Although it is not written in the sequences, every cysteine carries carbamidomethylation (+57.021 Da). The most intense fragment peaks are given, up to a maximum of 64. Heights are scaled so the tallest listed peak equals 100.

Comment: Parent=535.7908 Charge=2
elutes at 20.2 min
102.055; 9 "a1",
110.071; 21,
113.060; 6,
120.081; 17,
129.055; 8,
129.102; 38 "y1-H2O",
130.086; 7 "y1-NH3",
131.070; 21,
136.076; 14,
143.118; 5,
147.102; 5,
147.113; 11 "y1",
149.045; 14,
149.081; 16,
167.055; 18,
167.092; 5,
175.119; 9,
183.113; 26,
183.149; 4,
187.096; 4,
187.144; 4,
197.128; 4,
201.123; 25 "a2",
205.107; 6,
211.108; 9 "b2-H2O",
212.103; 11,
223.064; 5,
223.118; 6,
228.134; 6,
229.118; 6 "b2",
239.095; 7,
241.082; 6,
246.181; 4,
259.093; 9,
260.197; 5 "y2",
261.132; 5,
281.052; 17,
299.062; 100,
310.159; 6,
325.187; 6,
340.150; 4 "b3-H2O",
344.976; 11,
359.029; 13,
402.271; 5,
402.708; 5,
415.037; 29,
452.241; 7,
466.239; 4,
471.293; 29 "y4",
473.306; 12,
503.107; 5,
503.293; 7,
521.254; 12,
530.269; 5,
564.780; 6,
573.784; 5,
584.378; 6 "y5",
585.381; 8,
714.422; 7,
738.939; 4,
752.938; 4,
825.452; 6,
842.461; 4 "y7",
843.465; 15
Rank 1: EVEELPNLK, 99%
PTMs: none
Error: +1.4 ppm
Residues the ladder does not order: E1-V2, P6-N7

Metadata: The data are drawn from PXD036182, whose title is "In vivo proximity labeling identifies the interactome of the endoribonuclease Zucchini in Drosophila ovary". The biological source of the sample is Drosophila melanogaster. Sample details: material: ovary; genotype: transgenic Zucchini-TurboID; treatment: bait: Zucchini-TurboID; extract: streptavidin-enriched biotinylated peptides. Cleaved with trypsin. Recorded with HCD fragmentation (instrument: Orbitrap Eclipse).